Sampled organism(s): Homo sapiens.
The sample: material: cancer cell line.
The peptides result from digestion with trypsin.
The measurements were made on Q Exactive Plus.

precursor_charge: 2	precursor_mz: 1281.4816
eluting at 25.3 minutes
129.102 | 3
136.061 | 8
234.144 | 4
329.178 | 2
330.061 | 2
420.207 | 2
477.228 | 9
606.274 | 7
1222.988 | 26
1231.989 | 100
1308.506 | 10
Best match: KAEQGS(ph)EEEGEGEEEEEEGGESK
Match probability: 90%
Close rivals: none
PTMs: phosphorylation on S6
Formula: C96H149N26O54P
Calculated monoisotopic mass: 2560.9450 Da
Precursor mass error: +1.4 ppm
Explained intensity: 21%
From protein: ATP-binding cassette sub-family F member 1 (ABCF1, Q8NE71)
Location: 223-245
Order not fixed by the main ion series: K1-E3, Q4-E11, G12-E17, G20-E21, S22-K23
Peak annotations:
129.102 | 3 y1-H2O
136.061 | 8 n/a
234.144 | 4 y2
329.178 | 2 b3
330.061 | 2 n/a
420.207 | 2 y4
477.228 | 9 y5
606.274 | 7 y6
1222.988 | 26 n/a
1231.989 | 100 n/a
1308.506 | 10 y12